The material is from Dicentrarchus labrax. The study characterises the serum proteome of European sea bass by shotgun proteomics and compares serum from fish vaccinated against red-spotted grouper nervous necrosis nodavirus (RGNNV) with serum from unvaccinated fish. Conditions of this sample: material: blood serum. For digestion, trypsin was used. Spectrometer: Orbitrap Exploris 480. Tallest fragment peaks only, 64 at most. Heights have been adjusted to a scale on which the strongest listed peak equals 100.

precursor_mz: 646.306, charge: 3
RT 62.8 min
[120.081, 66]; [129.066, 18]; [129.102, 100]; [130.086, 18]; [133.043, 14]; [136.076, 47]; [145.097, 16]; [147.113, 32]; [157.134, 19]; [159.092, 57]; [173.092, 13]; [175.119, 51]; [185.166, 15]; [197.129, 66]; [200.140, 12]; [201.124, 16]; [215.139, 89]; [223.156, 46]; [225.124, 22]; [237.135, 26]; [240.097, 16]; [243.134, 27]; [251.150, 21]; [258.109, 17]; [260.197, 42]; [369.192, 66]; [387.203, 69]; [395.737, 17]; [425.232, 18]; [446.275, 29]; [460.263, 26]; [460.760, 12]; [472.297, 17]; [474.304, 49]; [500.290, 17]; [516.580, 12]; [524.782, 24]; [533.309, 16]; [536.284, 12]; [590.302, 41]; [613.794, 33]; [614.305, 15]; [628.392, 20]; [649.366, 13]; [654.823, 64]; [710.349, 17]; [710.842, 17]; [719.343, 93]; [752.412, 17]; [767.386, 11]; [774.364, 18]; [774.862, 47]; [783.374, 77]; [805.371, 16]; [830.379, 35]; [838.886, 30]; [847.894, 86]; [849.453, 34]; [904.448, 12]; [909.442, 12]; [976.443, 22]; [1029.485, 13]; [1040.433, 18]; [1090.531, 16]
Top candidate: ELEQEEMEEFRAQLR (high)
Modified residues: none
Chemical formula: C81H129N23O30S
Calculated monoisotopic mass: 1935.8996 Da
Explained intensity: 40%
Bonds covered: 9 of 14
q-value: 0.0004
Protein: Apolipoprotein M (A0A8P4K815)
Neutral mass: 1935.896 Da
Stretches of unproven order: E1-L2, F10-L14
Peak assignments: Imm-F 120.081; y1 175.119; a2 215.139; b2-H2O 225.124; int. EQ-H2O 240.097; b2 243.134; int. EQ 258.109; y6^2 395.737; y7^2 460.263; y8^2 524.782; y9^2 590.302; y10^2 654.823; y11^2 719.343; y12-H2O^2 774.364; y12-NH3^2 774.862; y12^2 783.374; y13-H2O^2 838.886; y13^2 847.894